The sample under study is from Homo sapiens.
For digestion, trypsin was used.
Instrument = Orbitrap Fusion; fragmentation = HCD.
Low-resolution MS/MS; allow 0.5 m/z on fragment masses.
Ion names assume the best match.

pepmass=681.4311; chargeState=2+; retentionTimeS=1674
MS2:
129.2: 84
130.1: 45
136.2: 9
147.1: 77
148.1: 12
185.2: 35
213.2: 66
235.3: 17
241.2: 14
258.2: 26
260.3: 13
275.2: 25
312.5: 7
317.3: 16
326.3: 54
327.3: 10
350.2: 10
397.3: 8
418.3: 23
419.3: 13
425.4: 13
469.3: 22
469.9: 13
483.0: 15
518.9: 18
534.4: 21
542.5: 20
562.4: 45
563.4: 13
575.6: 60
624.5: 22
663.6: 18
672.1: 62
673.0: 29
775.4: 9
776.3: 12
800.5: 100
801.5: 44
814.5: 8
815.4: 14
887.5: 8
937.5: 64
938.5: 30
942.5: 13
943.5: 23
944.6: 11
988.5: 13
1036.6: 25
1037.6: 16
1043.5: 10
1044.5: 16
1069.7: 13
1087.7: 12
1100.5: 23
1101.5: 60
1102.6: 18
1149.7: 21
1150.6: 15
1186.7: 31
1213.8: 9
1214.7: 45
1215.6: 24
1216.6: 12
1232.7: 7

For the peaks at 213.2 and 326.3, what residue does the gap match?
Observed 113.1, residue mass 113.1, matched to leucine or isoleucine (L/I).

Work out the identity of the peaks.
147.1 y1
275.2 y2
800.5 y7
937.5 y8
469.3 y8++
1036.6 y9
518.9 y9++
1149.7 y10
575.6 y10++
213.2 b2
326.3 b3
425.4 b4
562.4 b5
887.5 b8
988.5 b9
1087.7 b10
129.2 y1-H2O
258.2 y2-NH3
1069.7 b10-H2O
185.2 a2
397.3 a4
534.4 a5
672.1 precursor-H2O++
563.4 b5 iso1
801.5 y7 iso1
938.5 y8 iso1
1037.6 y9 iso1
1150.6 y10 iso1

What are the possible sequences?
LVIVHPEVTVKK
P(correct): 0.99

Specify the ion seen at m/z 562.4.
The ion b5 gives the peak at m/z 562.4; it corresponds to the first 5 residues (LVIVH), charge 1+.

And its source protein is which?
Gem-associated protein 4 (GEMIN4, P57678), residues 552 to 563.

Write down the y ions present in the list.
y1, y2, y7, y8, y9 and y10.